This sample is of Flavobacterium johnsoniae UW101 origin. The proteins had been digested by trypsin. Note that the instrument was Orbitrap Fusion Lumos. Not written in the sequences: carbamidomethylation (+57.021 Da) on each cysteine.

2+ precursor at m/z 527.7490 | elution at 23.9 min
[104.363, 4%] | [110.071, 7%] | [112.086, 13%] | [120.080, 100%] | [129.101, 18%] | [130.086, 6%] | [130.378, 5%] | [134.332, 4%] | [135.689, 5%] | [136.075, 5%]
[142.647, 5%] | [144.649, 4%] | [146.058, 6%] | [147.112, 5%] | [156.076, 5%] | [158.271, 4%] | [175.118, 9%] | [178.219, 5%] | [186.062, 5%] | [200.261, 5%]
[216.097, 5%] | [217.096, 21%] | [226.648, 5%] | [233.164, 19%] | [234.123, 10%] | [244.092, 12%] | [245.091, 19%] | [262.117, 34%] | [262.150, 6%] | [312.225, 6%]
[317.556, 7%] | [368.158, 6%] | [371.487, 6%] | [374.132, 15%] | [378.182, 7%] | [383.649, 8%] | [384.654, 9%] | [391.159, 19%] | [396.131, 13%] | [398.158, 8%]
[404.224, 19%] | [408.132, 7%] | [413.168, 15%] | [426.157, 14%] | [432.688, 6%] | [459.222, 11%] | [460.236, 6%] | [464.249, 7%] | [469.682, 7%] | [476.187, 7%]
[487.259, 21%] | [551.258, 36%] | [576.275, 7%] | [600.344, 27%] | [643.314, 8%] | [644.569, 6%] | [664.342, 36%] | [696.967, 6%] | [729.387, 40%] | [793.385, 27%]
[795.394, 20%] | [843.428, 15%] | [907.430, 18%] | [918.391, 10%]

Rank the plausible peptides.
FNELM[Oxidation]TGAR
Match confidence: almost certain

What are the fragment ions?
| m/z | ion |
|---|---|
| 175.118 | y1 +R |
| 404.224 | y4 +TGA |
| 551.258 | y5 +M[Oxidation] |
| 664.342 | y6 +L |
| 793.385 | y7 +E |
| 907.430 | y8 +N |
| 262.117 | b2 +FN |
| 391.159 | b3 +E |
| 487.259 | y5-CH4SO |
| 600.344 | y6-CH4SO |
| 729.387 | y7-CH4SO |
| 843.428 | y8-CH4SO |
| 245.091 | b2-NH3 |
| 374.132 | b3-NH3 |
| 234.123 | a2 |
| 216.097 | internal NE-CO |
| 244.092 | internal NE |
| 112.086 | imm(R-NH3) |
| 120.080 | imm(F) |

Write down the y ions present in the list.
y1, y4, y5, y6, y7 and y8.

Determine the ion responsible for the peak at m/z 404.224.
The peak at m/z 404.224 belongs to y4, i.e. the last 4 residues (TGAR), charge 1+.